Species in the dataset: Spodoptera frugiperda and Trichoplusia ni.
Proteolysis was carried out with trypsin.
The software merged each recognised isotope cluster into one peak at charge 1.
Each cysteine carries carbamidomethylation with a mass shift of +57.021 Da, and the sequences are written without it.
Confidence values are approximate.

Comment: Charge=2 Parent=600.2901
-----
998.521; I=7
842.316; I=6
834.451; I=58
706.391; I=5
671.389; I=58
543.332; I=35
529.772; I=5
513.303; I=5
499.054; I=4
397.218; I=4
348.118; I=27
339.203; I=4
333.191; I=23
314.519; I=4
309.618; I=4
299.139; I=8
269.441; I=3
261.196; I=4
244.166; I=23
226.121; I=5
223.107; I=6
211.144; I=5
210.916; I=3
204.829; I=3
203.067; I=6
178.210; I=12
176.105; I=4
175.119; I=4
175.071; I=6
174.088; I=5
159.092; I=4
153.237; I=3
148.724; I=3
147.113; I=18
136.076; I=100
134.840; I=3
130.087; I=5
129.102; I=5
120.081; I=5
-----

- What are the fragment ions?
  147.11: y1 +K | 333.19: y2 +W | 543.33: y4 +PL | 671.39: y6 +GA | 834.45: y7 +Y | 203.07: b2 +DS | 129.10: y1-H2O | 130.09: y1-NH3 | 348.12: b3-H2O | 175.07: a2 | 211.14: internal PL | 226.12: internal GAP | 339.20: internal GAPL | 136.08: Imm-Y | 159.09: Imm-W

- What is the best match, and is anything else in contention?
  {"DSYYGAPLWK": "confident, 99%"}

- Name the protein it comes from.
  Ecdysone 20-monooxygenase-like (LOC113499203, A0A7E5W578, Trichoplusia ni), residues 256 to 265; number of other genes with the same peptide: 1.

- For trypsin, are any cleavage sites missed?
  None were missed.

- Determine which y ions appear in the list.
  y1, y2, y4, y6 and y7.